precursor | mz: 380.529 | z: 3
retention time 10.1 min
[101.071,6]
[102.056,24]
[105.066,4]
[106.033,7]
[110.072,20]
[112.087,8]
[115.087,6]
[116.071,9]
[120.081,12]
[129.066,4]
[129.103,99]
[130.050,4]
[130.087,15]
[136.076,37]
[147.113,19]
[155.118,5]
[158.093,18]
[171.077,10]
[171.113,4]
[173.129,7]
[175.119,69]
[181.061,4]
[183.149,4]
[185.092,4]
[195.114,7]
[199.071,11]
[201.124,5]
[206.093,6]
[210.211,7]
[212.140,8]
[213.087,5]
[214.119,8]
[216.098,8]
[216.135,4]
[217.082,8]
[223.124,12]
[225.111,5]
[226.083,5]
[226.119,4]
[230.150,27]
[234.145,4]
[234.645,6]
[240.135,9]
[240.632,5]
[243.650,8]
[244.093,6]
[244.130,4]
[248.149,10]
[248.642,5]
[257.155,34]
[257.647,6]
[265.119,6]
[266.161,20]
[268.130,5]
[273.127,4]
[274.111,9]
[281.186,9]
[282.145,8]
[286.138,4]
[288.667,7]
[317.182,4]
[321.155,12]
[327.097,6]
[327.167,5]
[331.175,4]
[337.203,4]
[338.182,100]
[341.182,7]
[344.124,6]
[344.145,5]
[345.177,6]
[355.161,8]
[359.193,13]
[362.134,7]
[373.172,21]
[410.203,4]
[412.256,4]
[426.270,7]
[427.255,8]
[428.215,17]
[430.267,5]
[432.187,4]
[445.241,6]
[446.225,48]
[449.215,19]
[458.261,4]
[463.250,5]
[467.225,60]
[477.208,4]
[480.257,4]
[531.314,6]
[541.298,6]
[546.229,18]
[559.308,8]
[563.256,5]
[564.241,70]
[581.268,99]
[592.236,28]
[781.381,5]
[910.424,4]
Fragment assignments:
y1	175.12
y2	338.18
y3	467.23
y4	581.27
y6	781.38
y7	910.42
b2	230.15
b3	359.19
b4	446.23
b5	559.31
y1-NH3	158.09
y2-NH3	321.16
y3-H2O	449.22
y3-H2O²⁺	225.11
y4-H2O	563.26
y4-NH3	564.24
b2-H2O	212.14
b3-H2O	341.18
b4-H2O	428.22
b5-H2O	541.30
a5	531.31
int. SI-CO	173.13
int. ES-H2O	199.07
int. SI	201.12
int. NE-CO	216.10
int. ES	217.08
int. NE-H2O	226.08
int. NE	244.09
int. KES-H2O	327.17
int. KES	345.18
int. KESI	458.26
E immonium	102.06
R-NH3 immonium	112.09
Y immonium	136.08
Peptide candidates:
- TKESINEYR | 99%
PTMs: none; Chemical formula: C48H78N14O18; Monoisotopic mass: 1138.5619 Da; Bond coverage: 7 of 8; Protein match: Major antigen-like (LOC116302485, A0A6P8ILG1); Location: 281-289; Measured neutral mass: 1138.565 Da

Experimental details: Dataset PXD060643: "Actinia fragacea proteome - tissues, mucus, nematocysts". In terms of species, the sample is from Actinia fragacea. Recorded for this sample: extract: SDT buffer protein extract, trypsin digest. Proteins were digested with trypsin. Fragmentation was carried out by HCD, with Q Exactive HF as the instrument.